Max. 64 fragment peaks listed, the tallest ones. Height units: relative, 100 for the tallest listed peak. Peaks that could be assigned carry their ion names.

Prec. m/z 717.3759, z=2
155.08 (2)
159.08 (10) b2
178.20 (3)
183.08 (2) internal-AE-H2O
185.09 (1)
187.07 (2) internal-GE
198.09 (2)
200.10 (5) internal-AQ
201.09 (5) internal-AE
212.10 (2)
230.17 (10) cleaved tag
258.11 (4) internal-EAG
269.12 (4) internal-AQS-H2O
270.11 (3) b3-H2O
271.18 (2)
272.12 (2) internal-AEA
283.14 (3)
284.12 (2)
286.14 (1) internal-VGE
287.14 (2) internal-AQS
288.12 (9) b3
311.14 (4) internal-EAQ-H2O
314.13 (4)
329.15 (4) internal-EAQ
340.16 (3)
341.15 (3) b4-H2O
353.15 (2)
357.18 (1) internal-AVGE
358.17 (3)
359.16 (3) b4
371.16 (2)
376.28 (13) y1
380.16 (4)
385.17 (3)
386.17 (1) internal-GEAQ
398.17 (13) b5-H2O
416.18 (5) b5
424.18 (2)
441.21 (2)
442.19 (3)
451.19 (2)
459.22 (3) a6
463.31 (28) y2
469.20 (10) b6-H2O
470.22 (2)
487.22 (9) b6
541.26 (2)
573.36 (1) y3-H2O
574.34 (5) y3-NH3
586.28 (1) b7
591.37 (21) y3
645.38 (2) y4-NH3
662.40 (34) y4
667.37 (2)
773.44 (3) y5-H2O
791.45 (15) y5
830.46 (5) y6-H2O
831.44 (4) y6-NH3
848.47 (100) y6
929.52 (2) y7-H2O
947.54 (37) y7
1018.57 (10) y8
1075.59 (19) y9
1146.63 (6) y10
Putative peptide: SAEAGAVGEAQSK(tmt), near certain, 99%
Mass error: +0.8 ppm; Intensity explained: 89%; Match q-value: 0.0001; From protein: ATP-dependent RNA helicase DHX29 (Dhx29, Q6PGC1); Order not shown by the fragments: S1-A2

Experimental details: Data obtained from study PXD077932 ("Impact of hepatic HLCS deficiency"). This one is from Mus musculus. The sample: run type: fraction series; material: liver; genotype: Hlcs floxed; time: 24 h fasted; tmt mix: eGFP-injected control and iCre-injected Hlcs liver knockout; fraction: 19. Protein digestion was performed with trypsin. MS2 spectra: HCD, acquired on Orbitrap Fusion Lumos.